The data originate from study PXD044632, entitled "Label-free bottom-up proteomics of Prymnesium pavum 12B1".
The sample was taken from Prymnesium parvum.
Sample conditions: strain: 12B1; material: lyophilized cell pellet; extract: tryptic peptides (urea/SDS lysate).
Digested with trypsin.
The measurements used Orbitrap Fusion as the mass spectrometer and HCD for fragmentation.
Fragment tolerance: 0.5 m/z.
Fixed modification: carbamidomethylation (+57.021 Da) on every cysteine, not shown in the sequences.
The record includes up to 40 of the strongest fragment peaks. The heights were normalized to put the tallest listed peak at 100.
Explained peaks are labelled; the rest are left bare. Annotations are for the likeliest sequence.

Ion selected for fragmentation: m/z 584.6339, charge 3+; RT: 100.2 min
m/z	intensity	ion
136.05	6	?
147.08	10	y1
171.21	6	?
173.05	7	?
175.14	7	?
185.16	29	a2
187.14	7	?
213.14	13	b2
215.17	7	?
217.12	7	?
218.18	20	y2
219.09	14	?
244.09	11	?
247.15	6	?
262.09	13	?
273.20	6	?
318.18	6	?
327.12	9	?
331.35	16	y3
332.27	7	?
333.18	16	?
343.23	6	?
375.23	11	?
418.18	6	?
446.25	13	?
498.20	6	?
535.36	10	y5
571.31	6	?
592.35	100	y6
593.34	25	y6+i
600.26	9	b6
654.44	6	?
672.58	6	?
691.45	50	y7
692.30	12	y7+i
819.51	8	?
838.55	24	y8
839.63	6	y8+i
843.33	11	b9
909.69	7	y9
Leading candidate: LVDTNGAGDAFVGGFLAK
Est. probability: 0.99
Modified residues: none
Monoisotopic mass: 1750.8890 Da
Intensity explained: 63%
Backbone bonds with an ion: 10 of 17
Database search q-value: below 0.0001
Protein's organism: Prymnesium parvum
Order not shown by the fragments: L1-V2, D3-G6, A7-D9, G14-F15